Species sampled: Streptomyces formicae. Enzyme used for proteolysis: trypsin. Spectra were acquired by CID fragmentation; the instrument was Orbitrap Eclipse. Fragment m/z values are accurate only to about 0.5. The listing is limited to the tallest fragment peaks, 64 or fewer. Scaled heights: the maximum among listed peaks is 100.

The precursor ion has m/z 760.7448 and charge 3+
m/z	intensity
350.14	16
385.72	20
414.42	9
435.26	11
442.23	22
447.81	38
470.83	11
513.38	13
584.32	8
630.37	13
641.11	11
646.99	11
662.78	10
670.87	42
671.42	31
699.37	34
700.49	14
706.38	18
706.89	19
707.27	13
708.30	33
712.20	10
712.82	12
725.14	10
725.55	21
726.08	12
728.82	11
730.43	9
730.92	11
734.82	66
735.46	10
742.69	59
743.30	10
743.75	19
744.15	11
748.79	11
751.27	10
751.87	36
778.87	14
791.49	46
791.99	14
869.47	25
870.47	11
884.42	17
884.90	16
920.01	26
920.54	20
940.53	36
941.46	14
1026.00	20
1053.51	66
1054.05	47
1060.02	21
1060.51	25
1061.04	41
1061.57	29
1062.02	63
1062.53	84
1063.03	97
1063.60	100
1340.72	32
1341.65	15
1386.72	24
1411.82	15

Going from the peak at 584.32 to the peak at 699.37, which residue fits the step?
The separation is 115.05, consistent with aspartate (D) at residue mass 115.03.

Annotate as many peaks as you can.
1063.60: y7-NH3
1053.51: b15++
791.49: y12++
670.87: y9++
447.81: y9+++ or y5++
940.53: b7
699.37: b4
1340.72: y9
920.01: y15++
869.47: b6
1386.72: b11
442.23: b1
385.72: b5++
706.38: y10++
884.42: y14++
350.14: b4++
1341.65: y9 isotope
1411.82: y10
700.49: b4 isotope
941.46: b7 isotope
513.38: b2
470.83: b7++
435.26: b6++
870.47: b6 isotope
735.46: b12-H2O++
584.32: b3

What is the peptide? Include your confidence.
[TMTpro]-HAADAVAPYADTAK[TMTpro]DR
Est. probability: 99%
Other contenders: none in contention

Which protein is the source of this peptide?
Cys-tRNA(Pro) deacylase YbaK (KY5_4088c, A0A291QC71), residues 20 to 35.

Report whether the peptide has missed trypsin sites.
Missed after K14; count 1.

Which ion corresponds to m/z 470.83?
Identity of m/z 470.83: b7++ - the first 7 residues (HAADAVA), charge 2+.

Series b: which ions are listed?
b1, b2, b3, b4, b5, b6, b7, b11 and b15.